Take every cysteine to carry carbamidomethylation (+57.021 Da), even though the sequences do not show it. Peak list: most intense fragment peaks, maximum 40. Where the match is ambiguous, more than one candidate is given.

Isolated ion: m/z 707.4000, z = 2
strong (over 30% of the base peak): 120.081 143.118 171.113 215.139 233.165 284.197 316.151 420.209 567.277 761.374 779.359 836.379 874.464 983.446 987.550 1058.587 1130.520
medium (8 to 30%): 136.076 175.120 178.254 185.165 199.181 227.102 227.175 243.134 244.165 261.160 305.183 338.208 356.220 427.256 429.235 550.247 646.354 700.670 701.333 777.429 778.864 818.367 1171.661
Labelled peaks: y1+ = 175.120, y6+ = 646.354, y7+ = 761.374, y8+ = 874.464, y9+ = 987.550, y10+ = 1058.587, y11+ = 1171.661, b2+ = 243.134, b3+ = 356.220, b4+ = 427.256, b3-H2O+ = 338.208, a2+ = 215.139
Best match: EIIAILDLETAGR
Posterior probability: 99%
Formula: C62H108N16O21
Precursor error: -1.4 ppm
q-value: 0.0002
Measured neutral mass: 1412.785 Da
Another precursor seems to contribute: AVLFFGPDFDGTK, charge 2, m/z 707.36; its peaks: b2+ = 171.113, b3+ = 284.197, y3+ = 305.183, y4+ = 420.209, y5+ = 567.277, y7+ = 779.359, y8+ = 836.379, y9+ = 983.446, y10+ = 1130.520

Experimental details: The biological material was derived from Moorella thermoacetica ATCC 39073. Protein digestion was performed with trypsin. These are HCD spectra acquired on Orbitrap Fusion Lumos.